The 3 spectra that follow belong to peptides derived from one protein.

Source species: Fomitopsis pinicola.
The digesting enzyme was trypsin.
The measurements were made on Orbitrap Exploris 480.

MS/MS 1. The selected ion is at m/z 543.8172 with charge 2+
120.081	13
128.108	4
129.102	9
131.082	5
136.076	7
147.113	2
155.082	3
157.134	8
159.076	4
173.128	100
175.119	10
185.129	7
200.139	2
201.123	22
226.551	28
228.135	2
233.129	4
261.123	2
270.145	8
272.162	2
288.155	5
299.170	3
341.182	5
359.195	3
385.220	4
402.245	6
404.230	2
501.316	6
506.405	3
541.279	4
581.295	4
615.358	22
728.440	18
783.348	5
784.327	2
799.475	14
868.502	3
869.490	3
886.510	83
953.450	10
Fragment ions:
175.119 y1+
402.245 y3+
501.316 y4+
615.358 y5+
728.440 y6+
799.475 y7+
886.510 y8+
201.123 b2+
288.155 b3+
359.195 b4+
385.220 y3-NH3+
868.502 y8-H2O+
869.490 y8-NH3+
270.145 b3-H2O+
341.182 b4-H2O+
173.128 a2+
131.082 internal SA-CO
157.134 internal AL-CO
159.076 internal SA
185.129 internal AL
200.139 internal LN-CO
228.135 internal LN
272.162 internal ISA
299.170 internal ALN
Sequence: SISALNVNLR
Conf.: 99%

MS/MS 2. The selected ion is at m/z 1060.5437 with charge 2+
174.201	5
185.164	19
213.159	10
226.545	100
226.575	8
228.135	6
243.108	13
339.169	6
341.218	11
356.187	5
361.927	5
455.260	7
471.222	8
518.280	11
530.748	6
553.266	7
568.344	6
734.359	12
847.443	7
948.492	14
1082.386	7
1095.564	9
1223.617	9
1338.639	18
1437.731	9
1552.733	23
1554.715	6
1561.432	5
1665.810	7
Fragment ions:
518.280 y4+
734.359 y6+
847.443 y7+
948.492 y8+
1095.564 y9+
1223.617 y10+
1338.639 y11+
1552.733 y13+
1665.810 y14+
213.159 b2+
341.218 b3+
455.260 b4+
568.344 b5+
185.164 a2+
228.135 internal VQ
243.108 internal QN
471.222 internal QNLD
Sequence: LVQNLDVDQFTLSEEELK
Conf.: 99%

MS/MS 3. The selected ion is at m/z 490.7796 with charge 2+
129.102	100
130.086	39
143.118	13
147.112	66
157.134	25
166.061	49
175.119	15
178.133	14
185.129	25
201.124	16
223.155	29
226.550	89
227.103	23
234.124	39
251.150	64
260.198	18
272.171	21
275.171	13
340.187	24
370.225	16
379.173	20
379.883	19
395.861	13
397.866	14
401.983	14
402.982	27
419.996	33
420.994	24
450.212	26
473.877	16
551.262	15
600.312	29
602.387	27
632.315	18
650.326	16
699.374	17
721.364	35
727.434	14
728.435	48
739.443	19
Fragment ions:
147.112 y1+
260.198 y2+
602.387 y6+
739.443 y7+
370.225 y7++
379.173 b3+
450.212 b4+
551.262 b5+
650.326 b6+
721.364 b7+
129.102 y1-H2O+
130.086 y1-NH3+
632.315 b6-H2O+
Sequence: (+42.01)-AQHATVALK
Conf.: 99%

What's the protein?
NADP-dependent oxidoreductase domain-containing protein (FOMPIDRAFT_1023202, S8FJB3, Fomitopsis schrenkii).

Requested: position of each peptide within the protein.
AQHATVALK (2-10), LVQNLDVDQFTLSEEELK (278-295), SISALNVNLR (296-305).

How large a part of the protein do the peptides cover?
The sequence coverage is 37 of 320 residues, equal to 12%.